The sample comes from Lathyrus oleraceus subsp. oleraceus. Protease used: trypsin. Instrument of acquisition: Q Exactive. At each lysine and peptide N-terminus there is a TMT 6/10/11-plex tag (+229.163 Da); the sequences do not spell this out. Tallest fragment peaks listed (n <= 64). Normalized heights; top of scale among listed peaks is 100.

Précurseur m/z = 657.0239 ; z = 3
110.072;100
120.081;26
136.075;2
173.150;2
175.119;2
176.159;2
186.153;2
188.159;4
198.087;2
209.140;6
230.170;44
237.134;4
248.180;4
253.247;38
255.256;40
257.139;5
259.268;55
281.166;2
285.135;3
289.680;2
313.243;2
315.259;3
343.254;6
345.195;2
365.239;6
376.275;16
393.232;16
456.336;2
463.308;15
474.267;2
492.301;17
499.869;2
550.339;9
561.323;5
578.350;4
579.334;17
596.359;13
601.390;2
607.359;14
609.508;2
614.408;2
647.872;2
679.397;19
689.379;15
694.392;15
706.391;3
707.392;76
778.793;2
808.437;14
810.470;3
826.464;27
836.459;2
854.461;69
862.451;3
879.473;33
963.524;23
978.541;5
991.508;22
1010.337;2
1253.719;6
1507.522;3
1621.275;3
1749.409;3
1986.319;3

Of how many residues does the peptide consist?
It has 14 residues.

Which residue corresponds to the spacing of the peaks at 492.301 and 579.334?
Subtraction gives 87.033, which matches the residue mass of serine (S) (87.032).

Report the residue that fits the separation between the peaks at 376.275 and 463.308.
Difference 87.033, in line with serine (S) (residue mass 87.032).

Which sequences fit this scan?
YVSQFHVANSGSSK (prob. 0.99)

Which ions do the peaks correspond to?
{"y1+ +K": 376.275, "y2+ +S": 463.308, "y3+ +S": 550.339, "y4+ +G": 607.359, "y5+ +S": 694.392, "y6+ +N": 808.437, "y7+ +A": 879.473, "y8+ +V": 978.541, "b1+ +Y": 393.232, "b2+ +V": 492.301, "b3+ +S": 579.334, "b4+ +Q": 707.392, "b5+ +F": 854.461, "y7-NH3+": 862.451, "b3-H2O+": 561.323, "b4-H2O+": 689.379, "a1+": 365.239, "a4+": 679.397, "a5+": 826.464, "int. HV-CO": 209.140, "int. HV": 237.134, "int. FH-CO": 257.139, "int. FH": 285.135, "imm(H)": 110.072, "imm(F)": 120.081, "imm(Y)": 136.075, "cleaved tag": 230.170}

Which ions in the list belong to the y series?
y1, y2, y3, y4, y5, y6, y7 and y8.